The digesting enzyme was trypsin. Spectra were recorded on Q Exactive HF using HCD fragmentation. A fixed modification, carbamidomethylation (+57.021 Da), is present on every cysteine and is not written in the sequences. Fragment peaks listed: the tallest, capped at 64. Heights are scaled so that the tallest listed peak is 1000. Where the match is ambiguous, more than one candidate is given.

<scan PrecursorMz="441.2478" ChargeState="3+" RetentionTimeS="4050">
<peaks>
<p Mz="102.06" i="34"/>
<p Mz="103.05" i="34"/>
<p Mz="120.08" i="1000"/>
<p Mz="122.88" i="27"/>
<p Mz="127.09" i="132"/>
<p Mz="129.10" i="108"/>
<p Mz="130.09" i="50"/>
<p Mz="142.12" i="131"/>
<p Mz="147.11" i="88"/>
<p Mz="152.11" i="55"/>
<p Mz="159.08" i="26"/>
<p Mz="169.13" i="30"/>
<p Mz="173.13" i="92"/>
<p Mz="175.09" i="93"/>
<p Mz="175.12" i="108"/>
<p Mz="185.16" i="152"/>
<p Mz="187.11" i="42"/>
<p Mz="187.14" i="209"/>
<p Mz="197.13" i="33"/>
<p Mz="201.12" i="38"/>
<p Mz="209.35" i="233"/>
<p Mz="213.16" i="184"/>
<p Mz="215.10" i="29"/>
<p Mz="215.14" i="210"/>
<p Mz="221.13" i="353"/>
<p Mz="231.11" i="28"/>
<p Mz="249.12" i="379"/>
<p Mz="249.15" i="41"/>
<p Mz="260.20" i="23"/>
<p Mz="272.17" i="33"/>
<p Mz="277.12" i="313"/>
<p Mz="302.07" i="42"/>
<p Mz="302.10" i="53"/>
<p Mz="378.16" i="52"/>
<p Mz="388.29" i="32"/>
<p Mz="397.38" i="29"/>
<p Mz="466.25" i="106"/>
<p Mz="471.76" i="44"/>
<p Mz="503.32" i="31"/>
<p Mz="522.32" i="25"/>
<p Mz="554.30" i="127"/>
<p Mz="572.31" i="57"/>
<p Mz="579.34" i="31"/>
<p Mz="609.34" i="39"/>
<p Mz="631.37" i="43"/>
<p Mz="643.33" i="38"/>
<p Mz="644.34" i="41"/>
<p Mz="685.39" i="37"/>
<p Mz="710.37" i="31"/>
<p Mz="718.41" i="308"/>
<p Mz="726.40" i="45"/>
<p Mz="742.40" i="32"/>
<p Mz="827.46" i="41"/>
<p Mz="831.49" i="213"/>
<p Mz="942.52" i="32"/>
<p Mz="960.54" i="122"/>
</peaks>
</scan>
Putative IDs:
* LTFEISQDKIK 99%
Modifications: none
Elemental formula: C60H100N14O19
Precursor mass error: -5.5 ppm
Bonds covered: 9 of 10
From protein: Trigger factor (tig, A0A3S6QQN0)
Position in protein: 15-25
Protein's organism: Liquorilactobacillus hordei
Identified fragments: E immonium at 102.06 | F immonium at 120.08 | y1-18 at 129.10 | y1-17 at 130.09 | y1 at 147.11 | IS-28 internal at 173.13 | a2 at 187.14 | b2-18 at 197.13 | IS internal at 201.12 | b2 at 215.14 | TF-28 internal at 221.13 | TF-18 internal at 231.11 | TF internal at 249.12 | y2 at 260.20 | FE internal at 277.12 | TFE internal at 378.16 | y3 at 388.29 | y8-18^2+ at 471.76 | y4 at 503.32 | y9^2+ at 554.30 | y5 at 631.37 | y6 at 718.41 | y7 at 831.49 | y8-18 at 942.52 | y8 at 960.54